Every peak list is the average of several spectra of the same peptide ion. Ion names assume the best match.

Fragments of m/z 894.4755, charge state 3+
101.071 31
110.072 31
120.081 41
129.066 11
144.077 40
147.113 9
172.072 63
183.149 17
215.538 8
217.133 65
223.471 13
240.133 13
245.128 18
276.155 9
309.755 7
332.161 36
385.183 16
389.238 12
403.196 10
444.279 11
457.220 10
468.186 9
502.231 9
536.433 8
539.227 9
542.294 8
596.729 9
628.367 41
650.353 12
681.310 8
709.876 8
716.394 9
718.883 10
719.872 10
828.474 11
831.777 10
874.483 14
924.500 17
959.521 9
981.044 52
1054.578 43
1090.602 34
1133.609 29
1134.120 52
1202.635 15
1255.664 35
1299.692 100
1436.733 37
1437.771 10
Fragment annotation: 147.113 (y1) | 276.155 (y2) | 389.238 (y3) | 628.367 (y6) | 828.474 (y8) | 959.521 (y9) | 1202.635 (y12) | 1299.692 (y13) | 650.353 (y13^2) | 1436.733 (y14) | 718.883 (y14^2) | 924.500 (y18^2) | 981.044 (y19^2) | 1054.578 (y20^2) | 1133.609 (y22^2) | 1255.664 (y24^2) | 172.072 (b1) | 709.876 (y14-H2O^2) | 144.077 (a1) | 217.133 (int(PF-CO)) | 240.133 (int(PAA)) | 245.128 (int(PF)) | 332.161 (int(PFS)) | 403.196 (int(PFSA)) | 101.071 (imm Q) | 110.072 (imm H) | 120.081 (imm F) | 1134.120 (y22^2 M+1)
Likeliest peptide: [Carbamyl]-QPFSAFINILAHPATAMISPAALEK
Assignment confidence: 99%
Matched intensity: 78%; Protein match: Glutathione-binding protein GsiB (gsiB, P75797); Species: Escherichia coli

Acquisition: Sampled organism(s): Escherichia coli. The data were collected using HCD fragmentation.